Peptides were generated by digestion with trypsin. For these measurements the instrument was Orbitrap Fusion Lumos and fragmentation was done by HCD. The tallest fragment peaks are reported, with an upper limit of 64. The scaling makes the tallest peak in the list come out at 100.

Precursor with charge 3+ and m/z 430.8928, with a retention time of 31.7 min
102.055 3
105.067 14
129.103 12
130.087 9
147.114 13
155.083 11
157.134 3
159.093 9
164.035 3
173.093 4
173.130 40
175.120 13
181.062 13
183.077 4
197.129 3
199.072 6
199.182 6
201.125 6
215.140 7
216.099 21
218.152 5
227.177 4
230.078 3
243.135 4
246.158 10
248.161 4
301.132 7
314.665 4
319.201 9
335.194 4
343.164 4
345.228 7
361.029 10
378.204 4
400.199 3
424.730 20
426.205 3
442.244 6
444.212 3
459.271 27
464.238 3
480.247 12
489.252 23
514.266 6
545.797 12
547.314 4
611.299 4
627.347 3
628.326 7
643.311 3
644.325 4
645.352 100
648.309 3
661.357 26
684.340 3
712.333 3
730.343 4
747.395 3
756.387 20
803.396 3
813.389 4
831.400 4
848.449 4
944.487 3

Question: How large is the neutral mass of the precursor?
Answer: Applying (m/z − 1.00728) × 3 yields 1289.657 Da.

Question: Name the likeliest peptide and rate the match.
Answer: EALELRDESTK (prob. 99%)

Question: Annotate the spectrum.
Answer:
489.252: y8++
424.730: y7++
147.114: y1
480.247: y8-H2O++
129.103: y1-H2O
545.797: y9++
130.087: y1-NH3
514.266: internal-ELRD
848.449: y7
173.093: a2
335.194: y3
248.161: y2
183.077: b2-H2O
102.055: a1
464.238: y4

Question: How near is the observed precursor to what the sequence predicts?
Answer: Taking 430.8894 as the calculated m/z, the error equals +7.9 ppm.

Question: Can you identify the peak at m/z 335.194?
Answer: Peak at m/z 335.194, assigned y3: the last 3 residues (STK), charge 1+.

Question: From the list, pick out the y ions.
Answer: y1, y2, y3, y4, y7, y8 and y9.

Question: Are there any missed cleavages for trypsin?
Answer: After R6; 1 in total.